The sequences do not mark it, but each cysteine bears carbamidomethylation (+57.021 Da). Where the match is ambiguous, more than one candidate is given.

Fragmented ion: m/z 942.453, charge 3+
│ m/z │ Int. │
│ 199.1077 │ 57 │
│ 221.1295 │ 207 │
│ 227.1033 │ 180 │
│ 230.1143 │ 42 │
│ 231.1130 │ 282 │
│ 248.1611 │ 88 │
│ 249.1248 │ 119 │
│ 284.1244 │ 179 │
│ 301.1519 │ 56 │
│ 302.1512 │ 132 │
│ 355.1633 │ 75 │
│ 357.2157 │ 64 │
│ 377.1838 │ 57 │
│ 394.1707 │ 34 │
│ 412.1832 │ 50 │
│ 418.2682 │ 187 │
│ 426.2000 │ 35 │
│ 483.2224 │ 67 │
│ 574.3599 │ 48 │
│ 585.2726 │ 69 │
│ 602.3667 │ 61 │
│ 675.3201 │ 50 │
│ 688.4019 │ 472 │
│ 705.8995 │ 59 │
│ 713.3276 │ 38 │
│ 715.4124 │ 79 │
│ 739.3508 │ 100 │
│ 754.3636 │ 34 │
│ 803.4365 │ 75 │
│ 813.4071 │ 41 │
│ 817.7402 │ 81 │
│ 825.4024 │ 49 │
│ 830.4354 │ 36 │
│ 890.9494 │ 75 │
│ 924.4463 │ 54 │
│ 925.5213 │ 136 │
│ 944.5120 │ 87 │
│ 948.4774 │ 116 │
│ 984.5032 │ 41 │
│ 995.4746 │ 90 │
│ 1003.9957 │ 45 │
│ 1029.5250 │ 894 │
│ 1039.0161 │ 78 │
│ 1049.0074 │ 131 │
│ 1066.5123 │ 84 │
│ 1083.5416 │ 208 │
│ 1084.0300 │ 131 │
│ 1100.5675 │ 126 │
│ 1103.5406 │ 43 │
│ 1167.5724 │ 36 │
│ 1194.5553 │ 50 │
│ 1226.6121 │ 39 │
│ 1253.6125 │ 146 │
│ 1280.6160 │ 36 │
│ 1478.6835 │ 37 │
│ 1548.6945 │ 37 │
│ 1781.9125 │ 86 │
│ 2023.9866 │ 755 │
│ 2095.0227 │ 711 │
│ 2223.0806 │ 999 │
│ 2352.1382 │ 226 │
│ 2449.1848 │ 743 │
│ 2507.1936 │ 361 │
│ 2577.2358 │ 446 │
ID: FTAGPEGAAGADRPGGGAGQAPEDGGGVGLTK, probability 99%
Chemical formula: C118H185N37O44
Monoisotopic mass: 2824.3376 Da
Intensity explained: 79%
Neutral mass: 2824.337 Da
Order not shown by the fragments: F1-T2, G10-A11, R13-Q20, P22-E23, G27-V28, G29-L30, T31-K32
Explained peaks:
199.11: internal-PE-28
221.13: a2
227.10: internal-PE
230.11: internal-TAG
231.11: b2-18
248.16: y2
249.12: b2
284.12: internal-GPE
302.15: b3-18
355.16: internal-AGPE
377.18: b4
418.27: y4
426.20: internal-QAPE
483.22: internal-PEGAAG
574.36: y6
585.27: b6-18
688.40: y8
713.33: b8-18
803.44: y9
890.95: y20^2
948.48: y21^2
1004.00: y23-17^2
1029.53: y11
1039.02: y24-18^2
1083.54: y25^2
1100.57: y12
1103.54: y26-17^2
1167.57: y27-18^2
1253.61: y29^2
1280.62: b14-18
2023.99: y23
2095.02: y24
2223.08: y26
2352.14: y27
2449.18: y28
2577.24: y30

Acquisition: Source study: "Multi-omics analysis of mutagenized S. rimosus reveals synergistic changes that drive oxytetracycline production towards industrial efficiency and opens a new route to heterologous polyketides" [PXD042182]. The sample under study is from Streptomyces rimosus subsp. rimosus. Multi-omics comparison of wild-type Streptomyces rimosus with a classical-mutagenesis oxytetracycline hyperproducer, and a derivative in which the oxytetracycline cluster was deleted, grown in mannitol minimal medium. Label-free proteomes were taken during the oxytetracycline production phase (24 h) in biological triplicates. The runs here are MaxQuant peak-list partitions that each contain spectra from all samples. Recorded for this sample: material: cells. Peptides were produced with trypsin as the protease. MS used: Q Exactive HF. Fragment m/z values are singly charged equivalents where a charge could be assigned, and as recorded otherwise.